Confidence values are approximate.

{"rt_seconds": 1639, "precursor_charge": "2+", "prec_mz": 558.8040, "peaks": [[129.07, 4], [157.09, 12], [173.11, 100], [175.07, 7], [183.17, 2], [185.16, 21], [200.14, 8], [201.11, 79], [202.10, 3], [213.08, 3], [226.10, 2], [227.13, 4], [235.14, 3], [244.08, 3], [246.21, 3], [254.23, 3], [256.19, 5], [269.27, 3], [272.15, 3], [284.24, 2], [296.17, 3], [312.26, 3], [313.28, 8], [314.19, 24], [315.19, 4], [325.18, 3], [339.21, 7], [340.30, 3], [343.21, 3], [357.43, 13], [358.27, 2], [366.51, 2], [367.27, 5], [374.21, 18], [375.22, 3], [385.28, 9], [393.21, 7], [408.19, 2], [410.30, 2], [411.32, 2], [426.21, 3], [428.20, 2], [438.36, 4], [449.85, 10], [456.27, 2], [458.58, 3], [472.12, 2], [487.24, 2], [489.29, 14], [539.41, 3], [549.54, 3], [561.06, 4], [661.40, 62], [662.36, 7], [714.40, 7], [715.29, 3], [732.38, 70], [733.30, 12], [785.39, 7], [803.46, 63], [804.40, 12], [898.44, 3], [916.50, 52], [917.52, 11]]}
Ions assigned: y1 +R 175.07, y2 +A 246.21, y3 +Q 374.21, y4 +D 489.29, y6 +TA 661.40, y7 +A 732.38, y8 +A 803.46, y9 +L 916.50, b2 +TV 201.11, b3 +L 314.19, b4 +A 385.28, b5 +A 456.27, y1-H2O 157.09, y7-H2O 714.40, y8-H2O 785.39, y9-H2O 898.44, y9-H2O++ 449.85, b2-H2O 183.17, b3-H2O 296.17, b4-H2O 367.27, b5-H2O 438.36, b6-H2O 539.41, a2 173.11, y3 M+1 375.22, y6 M+1 662.36, y7 M+1 733.30, y8 M+1 804.40, y9 M+1 917.52
Candidate sequences:
1. TVLAATADQAR, probability 0.99
Molecular formula: C46H81N15O17; Theoretical neutral mass: 1115.5935 Da; Matched intensity: 80%; Bond coverage: 8 of 10; Measured neutral mass: 1115.593 Da

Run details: The study's record names Rhizobium sp. Leaf68 and Sphingomonas sp. Leaf257. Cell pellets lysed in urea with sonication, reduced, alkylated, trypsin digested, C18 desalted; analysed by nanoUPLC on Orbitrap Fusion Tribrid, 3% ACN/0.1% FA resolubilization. The proteins underwent trypsin digestion. Fragmentation by HCD; spectra measured on Orbitrap Fusion. Expect fragment mass errors of up to 0.5 m/z.